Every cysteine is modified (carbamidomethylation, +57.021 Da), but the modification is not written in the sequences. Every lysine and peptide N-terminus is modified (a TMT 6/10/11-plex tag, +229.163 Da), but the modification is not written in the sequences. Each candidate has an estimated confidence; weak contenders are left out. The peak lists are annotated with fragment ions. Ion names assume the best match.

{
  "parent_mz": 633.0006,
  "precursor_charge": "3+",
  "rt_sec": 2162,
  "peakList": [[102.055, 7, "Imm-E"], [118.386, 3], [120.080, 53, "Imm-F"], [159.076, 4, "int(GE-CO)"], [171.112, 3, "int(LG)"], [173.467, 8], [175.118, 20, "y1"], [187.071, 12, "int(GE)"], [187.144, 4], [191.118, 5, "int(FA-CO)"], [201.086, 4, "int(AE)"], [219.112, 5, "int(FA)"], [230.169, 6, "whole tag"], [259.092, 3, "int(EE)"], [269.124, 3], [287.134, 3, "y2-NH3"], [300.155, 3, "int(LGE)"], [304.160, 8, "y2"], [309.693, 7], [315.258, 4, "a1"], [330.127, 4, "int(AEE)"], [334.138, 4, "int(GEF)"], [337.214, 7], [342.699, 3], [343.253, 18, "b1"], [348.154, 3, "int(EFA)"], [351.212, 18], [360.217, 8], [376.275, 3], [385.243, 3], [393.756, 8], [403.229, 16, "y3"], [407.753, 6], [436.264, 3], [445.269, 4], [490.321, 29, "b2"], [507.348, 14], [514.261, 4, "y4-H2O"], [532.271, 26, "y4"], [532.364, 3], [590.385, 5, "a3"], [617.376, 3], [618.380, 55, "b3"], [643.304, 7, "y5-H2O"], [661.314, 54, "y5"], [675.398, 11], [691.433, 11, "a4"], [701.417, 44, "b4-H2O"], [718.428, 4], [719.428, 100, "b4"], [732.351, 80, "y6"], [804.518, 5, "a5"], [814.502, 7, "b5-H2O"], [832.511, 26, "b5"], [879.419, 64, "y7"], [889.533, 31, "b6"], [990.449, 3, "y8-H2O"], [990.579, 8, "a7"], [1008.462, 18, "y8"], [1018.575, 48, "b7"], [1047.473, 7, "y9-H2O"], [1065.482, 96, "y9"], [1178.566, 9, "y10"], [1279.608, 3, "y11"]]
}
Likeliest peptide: IFQTLGEFAEEVER
Confidence: firm
Next best: none close
Modified residues: only the fixed ones
Formula: C83[13C]4H134N19[15N]O27
Theoretical neutral mass: 1895.9832 Da
Mass error: -1.7 ppm
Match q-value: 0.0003
Protein: Uncharacterized protein (CTHT_0073750, G0SHX9)
Location: 245-258
Organism: Chaetomium thermophilum
Precursor neutral mass: 1895.980 Da
Residues whose order the peaks leave open: none

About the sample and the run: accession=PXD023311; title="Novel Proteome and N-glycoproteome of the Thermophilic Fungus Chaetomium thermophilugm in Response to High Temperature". The sample under study is from Thermochaetoides thermophila. Experimental condition: strain: CGMCC 3.17990; material: mycelium; medium: CCM medium; time: 3 days growth; temperature: 30, 50 and 55 °C mixed in one TMT set; fraction: 11. The digesting enzyme was trypsin. Spectra were acquired by HCD fragmentation; the instrument was Q Exactive Plus.